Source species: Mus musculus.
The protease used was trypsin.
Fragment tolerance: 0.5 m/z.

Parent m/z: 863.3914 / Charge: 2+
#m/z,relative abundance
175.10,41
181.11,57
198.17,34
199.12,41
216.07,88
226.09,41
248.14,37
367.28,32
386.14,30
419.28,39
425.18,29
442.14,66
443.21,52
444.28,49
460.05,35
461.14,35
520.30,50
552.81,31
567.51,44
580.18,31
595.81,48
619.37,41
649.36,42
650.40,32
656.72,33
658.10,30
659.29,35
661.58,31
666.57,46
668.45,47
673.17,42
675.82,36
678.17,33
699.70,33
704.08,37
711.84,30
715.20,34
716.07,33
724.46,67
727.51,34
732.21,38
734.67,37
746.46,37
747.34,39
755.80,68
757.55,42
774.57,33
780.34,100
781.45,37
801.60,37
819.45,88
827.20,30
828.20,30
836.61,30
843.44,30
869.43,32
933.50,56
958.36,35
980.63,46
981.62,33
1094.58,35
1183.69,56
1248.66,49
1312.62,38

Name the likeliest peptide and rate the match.
SQPTAM(+15.99)NSIMETGNTK, secure, 99%

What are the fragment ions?
199.12 b2-NH3; 216.07 b2; 248.14 y2; 386.14 a4; 419.28 y4; 520.30 y5; 649.36 y6; 746.46 b7; 780.34 y7; 781.45 y7+i; 980.63 y9; 981.62 y9+i; 1094.58 y10; 1312.62 y12

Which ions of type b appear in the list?
b2 and b7.

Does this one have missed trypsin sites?
Missed sites: 0.

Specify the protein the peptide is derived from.
Pleiotropic regulator 1 (Plrg1, Q922V4), residues 157 to 172.